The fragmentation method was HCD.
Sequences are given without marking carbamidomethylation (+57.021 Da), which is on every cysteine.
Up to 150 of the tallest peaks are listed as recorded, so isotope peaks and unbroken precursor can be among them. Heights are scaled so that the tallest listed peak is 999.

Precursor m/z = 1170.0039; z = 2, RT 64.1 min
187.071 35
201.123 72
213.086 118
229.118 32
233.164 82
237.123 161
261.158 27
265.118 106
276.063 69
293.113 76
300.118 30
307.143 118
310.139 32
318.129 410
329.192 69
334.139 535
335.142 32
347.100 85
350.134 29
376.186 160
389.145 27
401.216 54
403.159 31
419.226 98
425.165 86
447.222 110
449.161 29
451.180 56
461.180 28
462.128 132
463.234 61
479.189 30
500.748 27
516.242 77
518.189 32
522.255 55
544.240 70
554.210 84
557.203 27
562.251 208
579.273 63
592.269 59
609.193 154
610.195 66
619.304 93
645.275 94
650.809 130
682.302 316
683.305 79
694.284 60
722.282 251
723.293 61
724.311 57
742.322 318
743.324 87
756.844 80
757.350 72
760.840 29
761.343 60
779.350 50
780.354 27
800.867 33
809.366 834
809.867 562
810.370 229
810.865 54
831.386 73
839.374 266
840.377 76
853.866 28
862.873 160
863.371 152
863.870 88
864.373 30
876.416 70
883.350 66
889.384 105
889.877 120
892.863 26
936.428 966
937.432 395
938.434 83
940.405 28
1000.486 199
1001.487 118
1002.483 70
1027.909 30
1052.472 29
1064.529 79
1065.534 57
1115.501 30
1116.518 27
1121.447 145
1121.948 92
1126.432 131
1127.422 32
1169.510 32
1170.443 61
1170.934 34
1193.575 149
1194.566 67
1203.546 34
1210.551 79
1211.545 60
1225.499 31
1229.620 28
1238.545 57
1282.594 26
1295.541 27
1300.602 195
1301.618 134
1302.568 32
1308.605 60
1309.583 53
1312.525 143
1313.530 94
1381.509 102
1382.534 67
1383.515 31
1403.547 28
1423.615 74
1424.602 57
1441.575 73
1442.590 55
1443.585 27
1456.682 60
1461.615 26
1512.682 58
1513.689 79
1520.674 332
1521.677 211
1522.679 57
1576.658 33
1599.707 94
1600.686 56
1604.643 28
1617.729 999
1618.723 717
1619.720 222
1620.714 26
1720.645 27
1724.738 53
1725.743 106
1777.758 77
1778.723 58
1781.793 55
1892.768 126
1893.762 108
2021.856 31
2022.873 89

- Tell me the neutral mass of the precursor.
  Multiplying (m/z − 1.00728) by 2 gives a neutral mass of 2337.993 Da.

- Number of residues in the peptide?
  The peptide has 21 residues.

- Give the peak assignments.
  318.129 y3 | 645.275 y6 | 742.322 y7 | 839.374 y8 | 936.428 y9 | 1064.529 y10 | 1193.575 y11 | 1308.605 y12 | 1423.615 y13 | 1520.674 y14 | 760.840 y14 2+ | 1617.729 y15 | 809.366 y15 2+ | 1777.758 y16 | 889.384 y16 2+ | 1892.768 y17 | 187.071 b2 | 334.139 b3 | 447.222 b4 | 562.251 b5 | 722.282 b6 | 2021.856 b18 | 300.118 y3-H2O | 724.311 y7-H2O | 1599.707 y15-H2O | 1600.686 y15-NH3 | 544.240 b5-H2O | 419.226 a4 | 694.284 a6 | 201.123 internal-ID-CO | 213.086 internal-PD | 229.118 internal-ID | 233.164 internal-FI-CO | 261.158 internal-FI | 276.063 internal-DC | 310.139 internal-PPD | 376.186 internal-DFI | 425.165 internal-PPDD | 522.255 internal-PPPTE | 554.210 internal-PPDDE | 619.304 internal-PPPPTE | 682.302 internal-PPDDEK | 335.142 b3 isotope | 683.305 internal-PPDDEK isotope | 743.324 y7 isotope | 809.867 y15 2+ isotope | 810.370 y15 2+ 2nd isotope | 810.865 y15 2+ 3rd isotope | 840.377 y8 isotope | 937.432 y9 isotope | 938.434 y9 2nd isotope | 1065.534 y10 isotope | 1521.677 y14 isotope | 1522.679 y14 2nd isotope | 1618.723 y15 isotope | 1619.720 y15 2nd isotope | 1620.714 y15 3rd isotope | 1893.762 y17 isotope

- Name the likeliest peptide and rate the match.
  ADFIDCPPDDEKPPPPTEPDS
Posterior probability: 0.99